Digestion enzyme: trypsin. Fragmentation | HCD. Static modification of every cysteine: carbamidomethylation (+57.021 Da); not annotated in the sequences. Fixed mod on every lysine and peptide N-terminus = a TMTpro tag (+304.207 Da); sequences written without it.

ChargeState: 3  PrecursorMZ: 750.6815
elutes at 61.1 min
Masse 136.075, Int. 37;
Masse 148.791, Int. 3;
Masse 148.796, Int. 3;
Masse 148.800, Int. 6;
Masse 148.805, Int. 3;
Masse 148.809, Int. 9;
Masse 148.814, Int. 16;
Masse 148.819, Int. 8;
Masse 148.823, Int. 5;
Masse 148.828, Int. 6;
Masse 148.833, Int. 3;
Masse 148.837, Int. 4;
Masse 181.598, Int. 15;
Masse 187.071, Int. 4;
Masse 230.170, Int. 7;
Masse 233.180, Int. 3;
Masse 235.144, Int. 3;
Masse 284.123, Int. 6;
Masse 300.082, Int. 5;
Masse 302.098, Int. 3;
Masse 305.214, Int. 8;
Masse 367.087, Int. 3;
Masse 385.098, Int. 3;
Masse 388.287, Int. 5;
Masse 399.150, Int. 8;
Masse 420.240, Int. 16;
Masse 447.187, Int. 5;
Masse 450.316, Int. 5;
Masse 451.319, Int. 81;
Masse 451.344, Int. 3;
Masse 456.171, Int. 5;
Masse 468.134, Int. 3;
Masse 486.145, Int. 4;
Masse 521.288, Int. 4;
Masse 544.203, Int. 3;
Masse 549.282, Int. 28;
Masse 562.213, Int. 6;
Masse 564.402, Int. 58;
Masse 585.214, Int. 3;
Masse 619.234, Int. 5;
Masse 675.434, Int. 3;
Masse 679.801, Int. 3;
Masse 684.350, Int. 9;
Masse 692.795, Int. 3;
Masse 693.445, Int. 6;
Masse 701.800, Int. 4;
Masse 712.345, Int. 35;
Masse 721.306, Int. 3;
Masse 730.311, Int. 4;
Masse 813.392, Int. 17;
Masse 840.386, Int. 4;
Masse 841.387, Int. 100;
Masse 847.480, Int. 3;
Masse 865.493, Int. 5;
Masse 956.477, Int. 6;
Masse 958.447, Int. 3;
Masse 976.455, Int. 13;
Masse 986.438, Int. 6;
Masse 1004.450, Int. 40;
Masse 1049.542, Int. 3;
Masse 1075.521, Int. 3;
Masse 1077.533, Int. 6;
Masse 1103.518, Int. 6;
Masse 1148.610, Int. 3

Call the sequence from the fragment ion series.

Precursor record: m/z 750.6815 | charge 3+ | neutral mass 2249.023 Da.

y ladder, starting at 19.018 for water plus a proton, read from the C-terminus:
y1 451.319: +432.301 = K(+304.21)
y2 564.402: +113.083 = L/I
y3 693.445: +129.043 = E
y5 865.493: +172.048 = a gap (could be D + G, in either order)
Step from the last y ion to MH+: 1384.54 = a gap, left open

The b ions, taken from the N-terminus, build up from a proton (1.007):
b1 420.240: +419.233 = D with the terminal +304.21
b2 549.282: +129.042 = E
b3 712.345: +163.063 = Y
b4 841.387: +129.042 = E
b5 1004.450: +163.063 = Y
b6 1103.518: +99.068 = V

Given the precursor mass, the b ion at 1103.518 and the y ion at 865.493 break bonds that are 282.03 apart: a gap, left open

Result: DEYEYV[gap 282.03][gap 172.048]ELK, incomplete where a mass is shown. Mass does not tell L from I, so L stands for either.

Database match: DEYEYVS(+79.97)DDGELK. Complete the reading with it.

Gap 282.03 -> S(+79.97)D (282.025)
Gap 172.048 -> DG (172.048)
Peptide mass: 2249.027 Da (calculated).

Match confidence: almost certain
Interpreted peaks: 451.319 (y1 +K), 564.402 (y2 +L), 693.445 (y3 +E), 865.493 (y5 +DG), 420.240 (b1 +D), 549.282 (b2 +E), 712.345 (b3 +Y), 841.387 (b4 +E), 1004.450 (b5 +Y), 1103.518 (b6 +V), 675.434 (y3-H2O), 847.480 (y5-H2O), 1049.542 (y7-H3PO4), 1148.610 (y8-H3PO4), 986.438 (b5-H2O), 521.288 (a2), 684.350 (a3), 813.392 (a4), 976.455 (a5), 1075.521 (a6), 187.071 (internal-GE), 302.098 (internal-DGE), 585.214 (internal-EYEY), 136.075 (Imm-Y), 305.214 (cleaved tag)